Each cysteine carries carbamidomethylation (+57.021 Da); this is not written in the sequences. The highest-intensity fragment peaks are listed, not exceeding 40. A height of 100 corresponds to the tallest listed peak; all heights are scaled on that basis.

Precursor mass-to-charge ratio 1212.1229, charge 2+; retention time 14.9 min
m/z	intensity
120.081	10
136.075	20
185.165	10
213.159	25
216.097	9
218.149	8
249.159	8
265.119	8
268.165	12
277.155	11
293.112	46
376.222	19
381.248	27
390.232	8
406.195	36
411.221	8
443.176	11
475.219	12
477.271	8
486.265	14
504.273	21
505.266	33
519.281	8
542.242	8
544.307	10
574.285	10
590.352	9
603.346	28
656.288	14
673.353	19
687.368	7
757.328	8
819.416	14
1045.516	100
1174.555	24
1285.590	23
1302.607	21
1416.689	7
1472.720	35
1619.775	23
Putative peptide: VLYEISVFGIQEPESEVNTAAK
Posterior probability: 99%
Formula: C109H171N25O37
Calculated mass: 2422.2268 Da
Explained intensity: 83%
Observed mass: 2422.231 Da
Residues whose order the peaks leave open: V1-L2, I5-V7, G9-I10, P13-E14, S15-E16, T19-A20, A21-K22
Ion assignments:
mz,ion
1045.516,y10
293.112,int. YE
406.195,int. LYE
1472.720,y14
505.266,b4
603.346,y6
213.159,b2
1174.555,y11
1619.775,y15
1285.590,y12-17
504.273,y5
1302.607,y12
136.075,immonium Y
376.222,b3
656.288,int. PESEVN
486.265,y5-18
819.416,y8
277.155,int. LY
443.176,int. EPES
185.165,a2
120.081,immonium F
216.097,int. NT
390.232,y4
477.271,a4
519.281,int. LYEI
218.149,y2
249.159,int. LY-28
542.242,int. PESEV
265.119,int. YE-28
687.368,b6-18

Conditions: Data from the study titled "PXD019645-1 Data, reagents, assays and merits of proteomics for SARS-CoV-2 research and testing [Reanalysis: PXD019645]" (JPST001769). The sample was digested using trypsin. Run on Orbitrap Fusion Lumos.